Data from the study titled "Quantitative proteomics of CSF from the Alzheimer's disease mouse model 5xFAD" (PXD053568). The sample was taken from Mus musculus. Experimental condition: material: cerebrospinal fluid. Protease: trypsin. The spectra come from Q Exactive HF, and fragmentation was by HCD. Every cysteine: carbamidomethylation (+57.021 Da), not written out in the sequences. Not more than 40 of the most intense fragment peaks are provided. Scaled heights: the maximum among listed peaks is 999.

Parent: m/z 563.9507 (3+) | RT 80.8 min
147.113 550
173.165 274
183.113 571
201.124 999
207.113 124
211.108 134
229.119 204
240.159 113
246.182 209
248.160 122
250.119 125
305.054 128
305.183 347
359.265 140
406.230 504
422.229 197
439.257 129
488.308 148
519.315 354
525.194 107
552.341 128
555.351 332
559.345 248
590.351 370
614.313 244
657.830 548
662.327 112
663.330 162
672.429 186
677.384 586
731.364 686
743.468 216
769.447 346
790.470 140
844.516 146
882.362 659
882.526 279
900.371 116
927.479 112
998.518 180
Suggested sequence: EVFSTQADLSAITGTK, carrying a sodium ion in place of a proton (+21.982 Da) at an undetermined site
Confidence: high, 90%
Precursor neutral mass: 1688.830 Da
Peak assignments: 147.113 -> y1 | 248.160 -> y2 | 305.183 -> y3 | 406.230 -> y4 | 519.315 -> y5 | 590.351 -> y6 | 677.384 -> y7 | 790.470 -> y8 | 927.479 -> y9 | 998.518 -> y10 | 614.313 -> y12^2 | 657.830 -> y13^2 | 731.364 -> y14^2 | 229.119 -> b2 | 900.371 -> b8 | 211.108 -> b2-18 | 882.362 -> b8-18 | 201.124 -> a2